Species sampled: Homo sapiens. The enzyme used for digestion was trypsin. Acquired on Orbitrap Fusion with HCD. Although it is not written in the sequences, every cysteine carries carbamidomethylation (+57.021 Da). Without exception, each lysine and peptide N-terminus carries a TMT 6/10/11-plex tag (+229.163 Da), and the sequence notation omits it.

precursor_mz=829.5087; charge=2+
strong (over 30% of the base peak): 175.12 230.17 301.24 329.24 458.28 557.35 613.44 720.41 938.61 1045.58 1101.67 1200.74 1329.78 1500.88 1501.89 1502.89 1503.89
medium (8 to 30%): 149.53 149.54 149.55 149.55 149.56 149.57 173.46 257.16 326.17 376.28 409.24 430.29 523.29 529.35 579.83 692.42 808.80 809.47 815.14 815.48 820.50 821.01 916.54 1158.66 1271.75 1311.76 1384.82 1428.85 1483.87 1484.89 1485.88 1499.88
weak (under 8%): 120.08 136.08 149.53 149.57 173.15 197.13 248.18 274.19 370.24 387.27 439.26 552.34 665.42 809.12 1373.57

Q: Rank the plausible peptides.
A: VEVYPVELLLVR
Probability correct: 0.99

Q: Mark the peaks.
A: 136.08 [immonium Y] | 175.12 [y1] | 197.13 [int. PV] | 230.17 [cleaved tag] | 257.16 [y2-NH3] | 274.19 [y2] | 301.24 [a1] | 326.17 [int. PVE] | 329.24 [b1] | 370.24 [y3-NH3] | 387.27 [y3] | 430.29 [a2] | 439.26 [int. PVEL] | 458.28 [b2] | 529.35 [a3] | 552.34 [int. PVELL] | 557.35 [b3] | 613.44 [y5] | 665.42 [int. PVELLL] | 692.42 [a4] | 720.41 [b4] | 820.50 [precursor-H2O²⁺] | 821.01 [precursor-H2O²⁺ isotope] | 916.54 [b6] | 938.61 [y8] | 1045.58 [b7] | 1101.67 [y9] | 1158.66 [b8] | 1200.74 [y10] | 1271.75 [b9] | 1311.76 [y11-H2O] | 1329.78 [y11] | 1384.82 [b10]